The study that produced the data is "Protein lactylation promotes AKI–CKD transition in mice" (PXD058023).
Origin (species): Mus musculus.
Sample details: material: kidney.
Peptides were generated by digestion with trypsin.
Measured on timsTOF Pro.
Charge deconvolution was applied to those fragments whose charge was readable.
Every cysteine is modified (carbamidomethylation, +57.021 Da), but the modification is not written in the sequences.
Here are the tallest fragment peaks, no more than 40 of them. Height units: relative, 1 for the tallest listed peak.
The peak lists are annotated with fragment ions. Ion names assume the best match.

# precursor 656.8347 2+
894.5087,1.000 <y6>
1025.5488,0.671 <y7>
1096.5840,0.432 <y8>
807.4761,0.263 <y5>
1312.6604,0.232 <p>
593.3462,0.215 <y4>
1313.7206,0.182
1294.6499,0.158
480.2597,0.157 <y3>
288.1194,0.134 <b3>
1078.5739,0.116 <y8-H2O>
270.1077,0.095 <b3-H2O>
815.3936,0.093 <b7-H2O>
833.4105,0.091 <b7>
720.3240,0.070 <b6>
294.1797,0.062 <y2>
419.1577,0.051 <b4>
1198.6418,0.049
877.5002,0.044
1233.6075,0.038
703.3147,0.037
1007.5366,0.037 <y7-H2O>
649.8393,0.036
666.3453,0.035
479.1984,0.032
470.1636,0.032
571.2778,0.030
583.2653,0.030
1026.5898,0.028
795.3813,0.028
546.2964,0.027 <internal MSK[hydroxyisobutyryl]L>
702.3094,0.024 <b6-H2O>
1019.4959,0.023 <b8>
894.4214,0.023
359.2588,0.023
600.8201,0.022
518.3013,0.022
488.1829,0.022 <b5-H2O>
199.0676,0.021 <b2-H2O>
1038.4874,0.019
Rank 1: DTAMSK[hydroxyisobutyryl]LWFK
Probability correct: 90%
Runners-up: none
Mods: hydroxyisobutyrylation on K6 | Elemental formula: C61H93N13O17S | Theoretical neutral mass: 1311.6533 Da | Matched intensity: 82% | Backbone bonds with an ion: 7 of 9 | From protein: Insulin-degrading enzyme (Ide, Q9JHR7) | Protein positions: 553-562 | Precursor neutral mass: 1311.655 Da